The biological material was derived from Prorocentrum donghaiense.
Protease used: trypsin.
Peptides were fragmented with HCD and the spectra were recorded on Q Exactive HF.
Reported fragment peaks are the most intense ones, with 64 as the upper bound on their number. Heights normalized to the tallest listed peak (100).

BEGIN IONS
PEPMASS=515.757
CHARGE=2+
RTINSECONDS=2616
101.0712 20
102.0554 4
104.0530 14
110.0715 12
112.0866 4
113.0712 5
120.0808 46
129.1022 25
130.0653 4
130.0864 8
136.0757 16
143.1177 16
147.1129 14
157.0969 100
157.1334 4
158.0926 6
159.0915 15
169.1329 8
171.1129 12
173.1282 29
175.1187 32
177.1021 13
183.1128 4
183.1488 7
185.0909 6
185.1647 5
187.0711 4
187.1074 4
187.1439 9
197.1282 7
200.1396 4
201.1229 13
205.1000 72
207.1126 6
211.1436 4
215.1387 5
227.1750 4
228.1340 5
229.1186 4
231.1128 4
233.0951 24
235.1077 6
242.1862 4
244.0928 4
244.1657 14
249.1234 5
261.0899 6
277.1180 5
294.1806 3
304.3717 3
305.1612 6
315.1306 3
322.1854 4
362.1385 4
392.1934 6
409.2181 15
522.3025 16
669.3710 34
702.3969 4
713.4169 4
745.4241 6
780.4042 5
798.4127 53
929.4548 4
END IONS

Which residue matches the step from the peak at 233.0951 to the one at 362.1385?
Taking the difference yields 129.0434, in agreement with glutamate (E), residue mass 129.0426.

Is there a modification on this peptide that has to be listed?
None.

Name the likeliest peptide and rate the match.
{"TMEFLSFR": "almost certain, 99%"}

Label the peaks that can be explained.
102.0554 (imm E); 104.0530 (imm M); 112.0866 (imm R-NH3); 120.0808 (imm F); 158.0926 (y1-NH3); 173.1282 (internal-LS-CO); 175.1187 (y1); 183.1128 (internal-LS-H2O); 201.1229 (internal-LS); 205.1000 (a2); 207.1126 (internal-SF-CO); 233.0951 (b2); 235.1077 (internal-SF); 249.1234 (internal-EF-CO); 261.0899 (internal-ME); 277.1180 (internal-EF); 305.1612 (y2-NH3); 322.1854 (y2); 362.1385 (b3); 392.1934 (y3-NH3); 409.2181 (y3); 522.3025 (y4); 669.3710 (y5); 780.4042 (y6-H2O); 798.4127 (y6); 929.4548 (y7)

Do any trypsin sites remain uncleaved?
None were missed.